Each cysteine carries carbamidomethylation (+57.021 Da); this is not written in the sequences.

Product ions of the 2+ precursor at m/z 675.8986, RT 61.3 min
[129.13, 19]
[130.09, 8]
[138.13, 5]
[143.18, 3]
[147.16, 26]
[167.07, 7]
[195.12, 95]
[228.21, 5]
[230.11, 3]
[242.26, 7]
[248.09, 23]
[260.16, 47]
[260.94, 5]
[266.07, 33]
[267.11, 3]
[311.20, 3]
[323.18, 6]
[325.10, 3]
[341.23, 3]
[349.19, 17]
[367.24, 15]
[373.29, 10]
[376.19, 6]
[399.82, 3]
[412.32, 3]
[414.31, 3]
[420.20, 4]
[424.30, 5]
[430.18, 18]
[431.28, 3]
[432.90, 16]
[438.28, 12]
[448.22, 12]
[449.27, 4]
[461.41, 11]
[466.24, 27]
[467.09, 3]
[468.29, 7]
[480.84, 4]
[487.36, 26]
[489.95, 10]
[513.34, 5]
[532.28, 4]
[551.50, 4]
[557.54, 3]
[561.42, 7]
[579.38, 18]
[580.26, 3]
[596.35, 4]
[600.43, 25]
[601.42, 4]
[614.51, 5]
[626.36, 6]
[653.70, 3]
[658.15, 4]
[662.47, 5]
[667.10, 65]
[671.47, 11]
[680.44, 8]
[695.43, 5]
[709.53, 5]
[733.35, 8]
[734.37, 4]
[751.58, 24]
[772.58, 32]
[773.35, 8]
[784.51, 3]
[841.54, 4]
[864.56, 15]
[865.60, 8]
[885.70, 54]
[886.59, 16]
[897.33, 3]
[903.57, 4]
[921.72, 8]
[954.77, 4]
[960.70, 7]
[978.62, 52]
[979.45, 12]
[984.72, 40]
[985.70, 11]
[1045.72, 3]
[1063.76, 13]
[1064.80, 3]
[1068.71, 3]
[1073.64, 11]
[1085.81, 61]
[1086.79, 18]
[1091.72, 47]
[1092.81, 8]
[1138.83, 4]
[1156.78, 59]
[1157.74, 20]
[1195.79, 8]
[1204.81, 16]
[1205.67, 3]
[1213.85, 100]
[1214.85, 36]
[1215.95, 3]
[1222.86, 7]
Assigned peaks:
147.16: y1
260.16: y2
373.29: y3
487.36: y4
600.43: y5
671.47: y6
1156.78: y10
1213.85: y11
195.12: b2
323.18: b3
680.44: b6
751.58: b7
864.56: b8
432.90: b8++
978.62: b9
489.95: b9++
1091.72: b10
1204.81: b11
129.13: y1-H2O
242.26: y2-H2O
1138.83: y10-H2O
1195.79: y11-H2O
662.47: b6-H2O
733.35: b7-H2O
1073.64: b10-H2O
167.07: a2
667.10: precursor-H2O++
601.42: y5 isotope
865.60: b8 isotope
979.45: b9 isotope
1092.81: b10 isotope
1157.74: y10 isotope
1205.67: b11 isotope
1214.85: y11 isotope
Leading candidate: HGKLQ(deam)DAINILK - fairly high, 85%
Modified residues: deamidation on Q5; Molecular formula: C60H103N17O18; Monoisotopic mass: 1349.7667 Da; Matched intensity: 56%; Bond coverage: 9 of 11; From protein: Leucine-rich PPR motif-containing protein, mitochondrial (LRPPRC, P42704); Organism: Homo sapiens; Order taken from the database: L4-D6

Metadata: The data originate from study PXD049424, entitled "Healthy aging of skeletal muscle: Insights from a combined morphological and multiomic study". The biological material was derived from Homo sapiens. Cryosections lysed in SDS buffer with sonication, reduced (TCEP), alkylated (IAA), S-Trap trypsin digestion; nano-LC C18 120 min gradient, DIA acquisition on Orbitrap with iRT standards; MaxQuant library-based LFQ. Experimental condition: material: skeletal muscle biopsy; clinical group: healthy (no neuromuscular disorder); extract: whole tissue protein lysate, tryptic digest. The sample was digested using trypsin. Fragmentation: HCD; instrument: Orbitrap Fusion Lumos. Fragment m/z values are accurate only to about 0.5.